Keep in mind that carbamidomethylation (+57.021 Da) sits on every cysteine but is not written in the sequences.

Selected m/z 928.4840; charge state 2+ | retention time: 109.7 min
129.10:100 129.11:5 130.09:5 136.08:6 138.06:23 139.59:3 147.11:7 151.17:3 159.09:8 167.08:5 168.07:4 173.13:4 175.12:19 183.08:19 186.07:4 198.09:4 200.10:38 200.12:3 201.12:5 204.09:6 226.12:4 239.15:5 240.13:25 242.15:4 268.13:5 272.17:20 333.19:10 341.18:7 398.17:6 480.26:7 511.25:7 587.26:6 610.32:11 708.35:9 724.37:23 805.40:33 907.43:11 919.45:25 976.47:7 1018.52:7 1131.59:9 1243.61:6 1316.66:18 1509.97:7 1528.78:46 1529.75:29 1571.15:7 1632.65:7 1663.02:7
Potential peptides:
1. AQKPN(+0.98)GQLVNPNNFWK | 95%
PTMs: deamidation on N5
Calculated monoisotopic mass: 1854.9377 Da
Precursor mass error: +8.5 ppm
Cleavages seen: 9 of 15
Protein match: UDP-GlcNAc:betaGal beta-1,3-N-acetylglucosaminyltransferase 7 (B3GNT7, Q8NFL0)
Organism: Homo sapiens
Observed mass: 1854.953 Da
Identified fragments:
y1-H2O	129.10
b2	200.10
y6	805.40
y7	919.45
b2-NH3	183.08
internal PN(+0.98)GQLV	610.32
y2	333.19
y5	708.35
y9	1131.59
imm(W)	159.09
y1	147.11
y8	1018.52
y3	480.26
internal PN(+0.98)GQL	511.25
internal KPN(+0.98)	341.18
internal PN(+0.98)GQ	398.17
y1-NH3	130.09

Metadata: The sample under study is from Homo sapiens. Recorded for this sample: material: colon mucosa biopsy (sigmoid); clinical group: healthy control; method: nanoLC C18, Q Exactive Plus, positive DDA, label-free. Protease used: trypsin. The method of fragmentation was HCD.